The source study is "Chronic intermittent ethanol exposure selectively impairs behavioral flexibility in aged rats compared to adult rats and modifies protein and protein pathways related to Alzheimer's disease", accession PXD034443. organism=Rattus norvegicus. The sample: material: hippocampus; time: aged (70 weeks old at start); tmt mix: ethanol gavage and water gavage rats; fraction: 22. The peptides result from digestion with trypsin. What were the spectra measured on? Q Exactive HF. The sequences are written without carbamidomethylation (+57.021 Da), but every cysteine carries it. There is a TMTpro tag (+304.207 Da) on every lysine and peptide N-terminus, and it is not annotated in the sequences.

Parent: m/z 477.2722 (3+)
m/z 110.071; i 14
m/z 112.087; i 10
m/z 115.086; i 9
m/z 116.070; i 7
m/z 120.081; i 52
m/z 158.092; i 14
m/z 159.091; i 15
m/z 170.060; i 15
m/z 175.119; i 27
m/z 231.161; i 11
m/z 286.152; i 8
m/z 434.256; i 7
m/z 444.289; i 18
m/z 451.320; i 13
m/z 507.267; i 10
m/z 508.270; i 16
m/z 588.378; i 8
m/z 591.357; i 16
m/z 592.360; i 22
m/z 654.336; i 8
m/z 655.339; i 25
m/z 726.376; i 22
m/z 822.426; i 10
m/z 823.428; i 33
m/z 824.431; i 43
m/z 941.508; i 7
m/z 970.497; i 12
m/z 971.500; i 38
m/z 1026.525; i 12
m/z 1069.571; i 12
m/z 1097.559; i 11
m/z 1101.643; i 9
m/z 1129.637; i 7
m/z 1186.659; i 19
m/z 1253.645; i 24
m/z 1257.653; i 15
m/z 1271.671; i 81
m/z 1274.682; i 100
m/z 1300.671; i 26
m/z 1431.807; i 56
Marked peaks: y1 +R at 175.119; y5 at 507.267; y6 +F at 654.336; y8 +PA at 822.426; b1++ +R at 231.161; y1-NH3 at 158.092; y3-NH3 at 286.152; b2-NH3 at 591.357; imm. R-NH3 at 112.087; imm. F at 120.081
Shortlist:
- RFPAFGFGAR (prob. 99%)
Mods: only the fixed ones; Elemental formula: C62[13C]7H101N17[15N]2O14; Mass error: -0.2 ppm; Explained intensity: 19%; Cleavages seen: 5 of 9; Source protein: Copine-6 (Cpne6, A6KH05); Location: 356-365; Organism: Rattus norvegicus; Precursor neutral mass: 1428.795 Da